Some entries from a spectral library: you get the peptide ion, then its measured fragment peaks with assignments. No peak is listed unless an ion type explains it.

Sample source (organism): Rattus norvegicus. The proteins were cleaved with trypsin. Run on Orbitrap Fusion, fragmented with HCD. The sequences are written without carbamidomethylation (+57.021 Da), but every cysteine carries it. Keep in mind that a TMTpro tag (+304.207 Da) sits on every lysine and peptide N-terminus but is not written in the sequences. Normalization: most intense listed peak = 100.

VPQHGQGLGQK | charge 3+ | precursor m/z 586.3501
pk 186.088 7.0 "int(GQ)"
pk 195.088 13.8 "int(HG)"
pk 226.119 11.8 "int(PQ)"
pk 243.109 4.1 "int(GQG)"
pk 305.215 29.0 "whole tag"
pk 323.147 3.7 "int(QHG)"
pk 363.178 2.9 "int(PQH)"
pk 376.288 27.8 "a(1)+"
pk 383.732 12.7 "b(4)++"
pk 404.284 100.0 "b(1)+"
pk 412.241 11.6 "b(5)++"
pk 451.321 27.8 "y(1)+"
pk 501.337 3.8 "b(2)+"
pk 579.380 7.2 "y(2)+"
pk 601.401 10.0 "a(3)+"
pk 629.395 45.8 "b(3)+"
pk 636.402 22.3 "y(3)+"
pk 806.506 4.0 "y(5)+"
ID confidence: 0.99

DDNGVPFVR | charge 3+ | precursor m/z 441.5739
pk 120.081 10.7 "immonium F"
pk 158.093 9.2 "y(1)-NH3+"
pk 175.119 45.4 "y(1)+"
pk 217.134 32.5 "int(PF-CO)"
pk 219.150 12.8 "int(FV-CO)"
pk 230.078 2.4 "int(DN)"
pk 245.129 33.3 "int(PF)"
pk 247.145 5.2 "int(FV)"
pk 257.161 11.1 "y(2)-NH3+"
pk 259.658 11.4 "y(4)++"
pk 274.188 10.4 "y(2)+"
pk 305.215 9.8 "whole tag"
pk 344.198 6.2 "int(VPF)"
pk 404.230 6.0 "y(3)-NH3+"
pk 420.242 19.4 "b(1)+"
pk 421.257 21.2 "y(3)+"
pk 501.283 14.4 "y(4)-NH3+"
pk 518.310 100.0 "y(4)+"
pk 535.269 53.5 "b(2)+"
pk 621.318 3.0 "a(3)+"
pk 649.312 29.3 "b(3)+"
pk 678.338 10.5 "a(4)+"
pk 688.324 2.7 "b(4)-H2O+"
pk 706.334 50.1 "b(4)+"
ID confidence: 0.99

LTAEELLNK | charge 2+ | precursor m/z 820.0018
pk 259.093 7.5 "int(EE)"
pk 305.215 83.9 "whole tag"
pk 372.177 6.5 "int(EEL)"
pk 390.304 49.6 "a(1)+"
pk 418.299 87.5 "b(1)+"
pk 431.178 9.9 "int(TAEE)"
pk 451.321 43.5 "y(1)+"
pk 491.354 6.1 "a(2)+"
pk 519.347 44.6 "b(2)+"
pk 548.337 6.6 "y(2)-NH3+"
pk 562.393 6.1 "a(3)+"
pk 565.364 51.7 "y(2)+"
pk 590.385 32.2 "b(3)+"
pk 678.449 30.5 "y(3)+"
pk 691.432 9.4 "a(4)+"
pk 719.427 45.4 "b(4)+"
pk 791.533 14.9 "y(4)+"
pk 848.469 100.0 "b(5)+"
pk 920.576 9.7 "y(5)+"
pk 933.559 8.2 "a(6)+"
pk 961.555 61.2 "b(6)+"
pk 1049.624 5.8 "y(6)+"
pk 1074.638 17.9 "b(7)+"
pk 1120.655 7.0 "y(7)+"
pk 1221.706 6.7 "y(8)+"
ID confidence: 0.99